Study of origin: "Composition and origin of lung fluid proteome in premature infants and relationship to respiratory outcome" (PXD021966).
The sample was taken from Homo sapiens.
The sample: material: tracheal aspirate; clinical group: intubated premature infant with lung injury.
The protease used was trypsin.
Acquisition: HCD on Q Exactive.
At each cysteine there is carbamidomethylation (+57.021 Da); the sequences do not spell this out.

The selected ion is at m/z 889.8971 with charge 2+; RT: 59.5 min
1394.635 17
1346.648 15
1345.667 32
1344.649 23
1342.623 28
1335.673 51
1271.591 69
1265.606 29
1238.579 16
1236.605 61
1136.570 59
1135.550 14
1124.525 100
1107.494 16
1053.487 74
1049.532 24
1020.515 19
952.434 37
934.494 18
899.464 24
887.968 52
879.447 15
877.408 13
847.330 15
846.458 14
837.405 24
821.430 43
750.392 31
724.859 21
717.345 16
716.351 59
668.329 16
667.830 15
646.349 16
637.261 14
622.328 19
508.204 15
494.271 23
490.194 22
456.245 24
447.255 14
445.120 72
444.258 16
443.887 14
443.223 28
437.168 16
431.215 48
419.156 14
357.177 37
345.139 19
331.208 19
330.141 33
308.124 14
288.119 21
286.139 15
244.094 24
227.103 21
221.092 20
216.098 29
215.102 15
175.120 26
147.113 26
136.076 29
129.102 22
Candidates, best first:
#1 YGSEAFATDFQDSAAAK - very high, 99%
Elemental formula: C78H111N19O29; Mass error: +0.1 ppm; Bonds covered: 10 of 16; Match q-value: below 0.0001; From protein: Alpha-1-antichymotrypsin (SERPINA3, P01011); Taxon: Homo sapiens; Observed mass: 1777.780 Da
Peak assignments: 147.113 is y1, 447.255 is y5, 837.405 is y8, 952.434 is y9, 1053.487 is y10, 1124.525 is y11, 1271.591 is y12, 1342.623 is y13, 221.092 is b2, 308.124 is b3, 437.168 is b4, 508.204 is b5, 129.102 is y1-18, 1107.494 is y11-17, 419.156 is b4-18, 490.194 is b5-18, 637.261 is b6-18, 288.119 is int(SEA), 345.139 is int(GSEA), 136.076 is Imm-Y